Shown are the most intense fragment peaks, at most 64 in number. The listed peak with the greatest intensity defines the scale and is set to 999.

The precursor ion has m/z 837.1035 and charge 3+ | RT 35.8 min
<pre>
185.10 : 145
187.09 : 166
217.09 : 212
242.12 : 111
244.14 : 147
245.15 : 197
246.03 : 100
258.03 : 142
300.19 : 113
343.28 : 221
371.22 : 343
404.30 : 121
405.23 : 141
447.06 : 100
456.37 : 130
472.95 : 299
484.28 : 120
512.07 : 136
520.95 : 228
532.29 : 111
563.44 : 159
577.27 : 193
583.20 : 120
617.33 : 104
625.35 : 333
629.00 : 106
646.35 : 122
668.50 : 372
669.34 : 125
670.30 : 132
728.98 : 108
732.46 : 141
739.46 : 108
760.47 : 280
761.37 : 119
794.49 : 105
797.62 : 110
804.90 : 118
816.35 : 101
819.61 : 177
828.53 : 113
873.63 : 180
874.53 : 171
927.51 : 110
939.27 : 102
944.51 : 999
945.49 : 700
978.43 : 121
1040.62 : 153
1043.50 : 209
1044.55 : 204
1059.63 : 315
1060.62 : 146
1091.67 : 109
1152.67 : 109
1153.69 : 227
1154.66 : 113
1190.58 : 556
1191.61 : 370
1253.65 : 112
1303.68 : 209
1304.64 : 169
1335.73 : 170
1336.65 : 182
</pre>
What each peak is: y3+ +QEK = 404.30, y6+ +NTL = 732.46, y8+ +PD = 944.51, y8++ = 472.95, y9+ +V = 1043.50, b2+ +ML = 245.15, b8+ = 939.27, b9+ +T = 1040.62, b9++ = 520.95, b10+ +L = 1153.69, b10++ = 577.27, y8-NH3+ = 927.51, b12-H2O+ = 1335.73, b12-H2O++ = 668.50, a2+ = 217.09, a6+ = 646.35, y8+ isotope = 945.49, b10+ isotope = 1154.66
Candidates, best first:
1. MLIDNSHQTLVTIVPDNTLQEK [probable]
PTMs: none
Elemental formula: C108H181N29O37S
Neutral mass: 2508.289 Da
Order not fixed by the main ion series: M1-L2, I3-Q8, V11-I13, P15-D16, N17-L19, Q20-K22

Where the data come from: Pooled cell aggregates bead-beaten, 30 kDa filter washed, FASP with DTT/iodoacetamide and trypsin; nanoLC C18 30 min gradient, Orbitrap Fusion Lumos positive ESI data-dependent acquisition, label-free. Sample conditions: organism: enrichment culture (Acetobacterium wieringae and Comamonas sp.); material: cells; medium: H2/bicarbonate minimal medium; treatment: isoprene; time: 10 days. The proteins were cleaved with trypsin. Instrument: Orbitrap Fusion Lumos; fragmentation: HCD. The fragment scans are low resolution (about ±0.5 m/z).